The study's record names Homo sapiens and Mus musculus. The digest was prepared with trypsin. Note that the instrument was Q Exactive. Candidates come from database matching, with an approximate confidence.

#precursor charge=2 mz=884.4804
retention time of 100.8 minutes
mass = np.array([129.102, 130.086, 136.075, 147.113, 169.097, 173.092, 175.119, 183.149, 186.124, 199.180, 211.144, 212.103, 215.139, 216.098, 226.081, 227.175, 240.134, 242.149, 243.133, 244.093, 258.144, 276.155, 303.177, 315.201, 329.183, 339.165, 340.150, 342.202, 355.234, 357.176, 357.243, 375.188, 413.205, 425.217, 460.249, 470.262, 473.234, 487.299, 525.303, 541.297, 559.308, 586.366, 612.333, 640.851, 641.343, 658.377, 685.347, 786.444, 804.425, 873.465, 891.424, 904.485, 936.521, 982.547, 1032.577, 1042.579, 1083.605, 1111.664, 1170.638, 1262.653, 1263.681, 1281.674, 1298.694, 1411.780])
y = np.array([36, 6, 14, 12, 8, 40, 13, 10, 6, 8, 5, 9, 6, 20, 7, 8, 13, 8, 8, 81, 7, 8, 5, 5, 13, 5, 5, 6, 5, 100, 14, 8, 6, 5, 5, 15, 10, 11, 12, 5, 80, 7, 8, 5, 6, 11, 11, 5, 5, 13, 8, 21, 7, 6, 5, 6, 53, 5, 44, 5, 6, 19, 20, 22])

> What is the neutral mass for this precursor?
1766.946 Da, where the mass equals 2 times (m/z − 1.00728).

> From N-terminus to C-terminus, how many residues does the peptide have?
16 residues.

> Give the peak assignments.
{"y_1-H2O": 129.102, "y_1-NH3": 130.086, "y_1": 147.113, "int PI-CO": 183.149, "int II-CO": 199.180, "int PI": 211.144, "int EI-CO": 215.139, "a_2": 216.098, "b_2-H2O": 226.081, "int II": 227.175, "int IQ": 242.149, "int EI": 243.133, "b_2": 244.093, "y_2-H2O": 258.144, "y_2": 276.155, "a_3": 329.183, "b_3-H2O": 339.165, "b_3-NH3": 340.150, "int IIQ": 355.234, "b_3": 357.176, "int PSVE": 413.205, "b_4": 470.262, "int PISQV": 525.303, "y_5-H2O": 541.297, "y_5": 559.308, "y_12-H2O²⁺": 640.851, "y_6": 658.377, "b_6": 685.347, "y_8": 873.465, "y_10": 1083.605, "y_11": 1170.638, "y_12-NH3": 1281.674, "y_12": 1298.694, "y_13": 1411.780}

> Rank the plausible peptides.
NEIIQSPISQVPSVEK (confidence 0.99)

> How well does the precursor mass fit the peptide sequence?
Computed m/z 884.4780, giving +2.7 ppm error.

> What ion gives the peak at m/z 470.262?
You are looking at b_4 at m/z 470.262, which corresponds to the first 4 residues (NEII), charge 1+.

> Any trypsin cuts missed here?
Zero.